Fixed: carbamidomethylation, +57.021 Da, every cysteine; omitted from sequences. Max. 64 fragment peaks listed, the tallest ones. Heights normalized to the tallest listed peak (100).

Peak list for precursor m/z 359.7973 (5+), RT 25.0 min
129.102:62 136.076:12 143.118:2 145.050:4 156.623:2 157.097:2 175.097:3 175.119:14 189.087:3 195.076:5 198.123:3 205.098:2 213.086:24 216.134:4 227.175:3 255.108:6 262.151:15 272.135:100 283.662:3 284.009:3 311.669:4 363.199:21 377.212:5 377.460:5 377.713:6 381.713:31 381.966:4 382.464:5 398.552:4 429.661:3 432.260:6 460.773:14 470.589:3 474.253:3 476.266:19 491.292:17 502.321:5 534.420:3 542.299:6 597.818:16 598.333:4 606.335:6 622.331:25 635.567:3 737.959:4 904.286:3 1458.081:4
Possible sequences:
  RDPSKQYGLKMKTSR - firm, 99%
PTMs: none
Calculated monoisotopic mass: 1793.9570 Da
Backbone bonds with an ion: 11 of 14
Protein: Proliferation-associated protein 2G4 (PA2G4, Q9UQ80)
Protein positions: 249-263
Measured neutral mass: 1793.950 Da
Order taken from the database: R1-D2, S4-K5, L9-K10
Peak labels: {"136.076": "Imm-Y", "175.119": "y1", "189.087": "internal TS", "198.123": "internal SK-H2O", "213.086": "internal DP", "216.134": "internal SK", "255.108": "b2-NH3", "262.151": "y2", "272.135": "b2", "311.669": "y5²⁺", "363.199": "y3", "432.260": "y7²⁺", "460.773": "y8²⁺", "476.266": "y12³⁺", "491.292": "y4", "542.299": "y9²⁺", "597.818": "y10-NH3²⁺", "606.335": "y10²⁺", "622.331": "y5"}

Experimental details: This sample is of Homo sapiens origin. The peptides result from digestion with trypsin. Fragmentation type: HCD.